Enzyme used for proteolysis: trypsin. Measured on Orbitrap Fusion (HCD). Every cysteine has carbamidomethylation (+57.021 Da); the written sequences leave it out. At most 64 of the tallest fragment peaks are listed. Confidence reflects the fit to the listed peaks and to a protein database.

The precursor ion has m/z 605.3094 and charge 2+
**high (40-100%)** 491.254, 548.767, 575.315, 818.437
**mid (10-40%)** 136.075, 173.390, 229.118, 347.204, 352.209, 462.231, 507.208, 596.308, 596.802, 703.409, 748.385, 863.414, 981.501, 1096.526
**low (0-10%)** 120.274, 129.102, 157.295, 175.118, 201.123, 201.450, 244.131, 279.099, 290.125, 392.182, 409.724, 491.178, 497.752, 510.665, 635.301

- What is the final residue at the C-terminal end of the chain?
  That is arginine (R).

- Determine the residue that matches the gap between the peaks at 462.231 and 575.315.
  Subtraction gives 113.084, which matches the residue mass of leucine or isoleucine (L/I) (113.084).

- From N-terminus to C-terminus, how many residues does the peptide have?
  A total of 10 residues.

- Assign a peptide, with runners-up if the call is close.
  IDYDKIDATR
ID confidence: 99%

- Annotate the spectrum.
  imm Y 136.08, y1 175.12, a2 201.12, b2 229.12, int. DK 244.13, int. DY 279.10, y3 347.20, y6^2 352.21, b3 392.18, y7^2 409.72, y4 462.23, y8^2 491.25, b4 507.21, y9^2 548.77, y5 575.32, precursor-H2O^2 596.31, b5 635.30, y6 703.41, b6 748.39, y7 818.44, b7 863.41, y8 981.50, y9 1096.53

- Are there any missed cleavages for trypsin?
  The count is 1, after K5.

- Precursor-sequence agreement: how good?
  The deviation from the calculated m/z of 605.3091 is +0.4 ppm.

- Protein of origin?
  Large ribosomal subunit protein uL5 (rplE, A0A0D8FXN9), residues 148 to 157.

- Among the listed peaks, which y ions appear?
  y1, y3, y4, y5, y6, y7, y8 and y9.